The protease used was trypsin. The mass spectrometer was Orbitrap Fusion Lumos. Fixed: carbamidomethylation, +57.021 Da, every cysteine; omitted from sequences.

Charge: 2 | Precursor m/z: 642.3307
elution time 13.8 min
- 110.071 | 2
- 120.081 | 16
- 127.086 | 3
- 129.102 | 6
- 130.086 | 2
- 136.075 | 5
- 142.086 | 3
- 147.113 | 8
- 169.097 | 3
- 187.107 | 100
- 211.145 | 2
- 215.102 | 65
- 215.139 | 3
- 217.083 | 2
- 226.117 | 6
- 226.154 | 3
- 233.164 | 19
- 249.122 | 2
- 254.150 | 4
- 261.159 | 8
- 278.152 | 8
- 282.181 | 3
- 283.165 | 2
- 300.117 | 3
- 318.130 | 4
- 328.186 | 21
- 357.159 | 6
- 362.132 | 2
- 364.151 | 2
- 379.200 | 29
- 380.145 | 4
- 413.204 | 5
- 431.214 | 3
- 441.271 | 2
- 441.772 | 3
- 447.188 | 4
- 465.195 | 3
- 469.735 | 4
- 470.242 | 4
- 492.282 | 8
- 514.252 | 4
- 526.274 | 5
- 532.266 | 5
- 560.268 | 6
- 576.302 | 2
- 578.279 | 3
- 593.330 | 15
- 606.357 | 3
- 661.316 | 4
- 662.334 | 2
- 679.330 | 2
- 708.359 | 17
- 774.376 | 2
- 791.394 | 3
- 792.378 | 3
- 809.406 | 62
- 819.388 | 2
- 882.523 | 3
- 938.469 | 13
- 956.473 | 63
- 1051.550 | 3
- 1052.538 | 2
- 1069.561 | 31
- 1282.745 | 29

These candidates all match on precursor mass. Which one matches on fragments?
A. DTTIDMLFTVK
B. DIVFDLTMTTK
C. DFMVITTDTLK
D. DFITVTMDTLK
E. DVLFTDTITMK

Which one? E, DVLFTDTITMK.

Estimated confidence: 99%
Peak labels:
Imm-F: 120.081
y1-H2O: 129.102
y1-NH3: 130.086
y1: 147.113
a2: 187.107
b2: 215.102
TI internal: 215.139
TD internal: 217.083
LF-CO internal: 233.164
FT internal: 249.122
LF internal: 261.159
y2: 278.152
TDT-H2O internal: 300.117
TDT internal: 318.130
b3: 328.186
FTD internal: 364.151
y3: 379.200
TDTI internal: 431.214
FTDT internal: 465.195
y8-H2O++: 469.735
y4: 492.282
y9-H2O++: 526.274
b5: 576.302
y5: 593.330
y6: 708.359
y7-H2O: 791.394
b7: 792.378
y7: 809.406
y8-H2O: 938.469
y8: 956.473
y9-H2O: 1051.550
y9-NH3: 1052.538
y9: 1069.561